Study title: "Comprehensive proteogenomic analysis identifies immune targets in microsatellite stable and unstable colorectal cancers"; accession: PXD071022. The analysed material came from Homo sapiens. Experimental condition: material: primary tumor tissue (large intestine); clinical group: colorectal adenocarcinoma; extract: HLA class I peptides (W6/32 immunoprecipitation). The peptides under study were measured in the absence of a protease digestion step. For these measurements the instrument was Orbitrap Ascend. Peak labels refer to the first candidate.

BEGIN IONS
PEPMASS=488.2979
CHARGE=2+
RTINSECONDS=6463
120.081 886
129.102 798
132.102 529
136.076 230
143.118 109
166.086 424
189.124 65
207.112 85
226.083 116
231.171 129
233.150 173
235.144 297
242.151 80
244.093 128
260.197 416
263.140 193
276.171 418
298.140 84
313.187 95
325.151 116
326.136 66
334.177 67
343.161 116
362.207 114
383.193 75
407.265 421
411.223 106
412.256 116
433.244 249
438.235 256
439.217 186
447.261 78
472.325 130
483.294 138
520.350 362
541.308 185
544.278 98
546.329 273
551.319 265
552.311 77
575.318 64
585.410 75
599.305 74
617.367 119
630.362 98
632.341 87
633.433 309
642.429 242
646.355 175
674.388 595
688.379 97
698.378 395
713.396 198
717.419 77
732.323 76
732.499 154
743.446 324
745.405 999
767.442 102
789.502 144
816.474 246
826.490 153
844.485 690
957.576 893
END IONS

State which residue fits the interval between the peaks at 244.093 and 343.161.
The gap equals 99.068 and corresponds to valine (V), which has a residue mass of 99.068.

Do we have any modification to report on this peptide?
No, nothing to report.

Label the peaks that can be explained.
132.10 = y1; 260.20 = y2; 407.27 = y3; 520.35 = y4; 633.43 = y5; 732.50 = y6; 244.09 = b2; 343.16 = b3; 844.49 = b7; 226.08 = b2-H2O; 325.15 = b3-H2O; 326.14 = b3-NH3; 438.24 = b4-H2O; 439.22 = b4-NH3; 551.32 = b5-H2O; 826.49 = b7-H2O; 120.08 = imm. F

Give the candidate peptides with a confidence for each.
QDVLIFKL (0.99)